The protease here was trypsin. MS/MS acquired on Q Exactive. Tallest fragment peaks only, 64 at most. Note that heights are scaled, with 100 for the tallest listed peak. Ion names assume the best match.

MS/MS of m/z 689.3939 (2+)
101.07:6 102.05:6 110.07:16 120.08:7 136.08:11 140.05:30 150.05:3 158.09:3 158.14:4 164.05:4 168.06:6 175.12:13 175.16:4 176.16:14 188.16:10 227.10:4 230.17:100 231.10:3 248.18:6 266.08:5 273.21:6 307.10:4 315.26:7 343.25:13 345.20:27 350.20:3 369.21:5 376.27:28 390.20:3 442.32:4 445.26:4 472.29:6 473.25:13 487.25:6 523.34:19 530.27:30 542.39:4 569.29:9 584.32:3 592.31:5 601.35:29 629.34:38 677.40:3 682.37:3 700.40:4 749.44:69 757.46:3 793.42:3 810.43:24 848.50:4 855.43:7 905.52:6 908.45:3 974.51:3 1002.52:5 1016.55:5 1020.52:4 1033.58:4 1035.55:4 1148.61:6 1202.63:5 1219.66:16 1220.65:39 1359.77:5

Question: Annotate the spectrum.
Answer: cleaved tag (230.17) | y_4+ (749.44) | b_4+ (629.34) | b_3+ (530.27) | a_4+ (601.35) | y_1+ (376.27) | b_1+ (345.20) | y_2+ (523.34) | b_2+ (473.25) | Imm-F (120.08) | b_6+ (855.43) | Imm-Q (101.07) | y_6+ (905.52) | Imm-E (102.05) | y_7-NH3+ (1016.55) | a_2+ (445.26) | y_5+ (848.50) | y_7+ (1033.58)

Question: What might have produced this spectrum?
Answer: (tmt)-DQGVPEFK(tmt)
Conf.: 0.99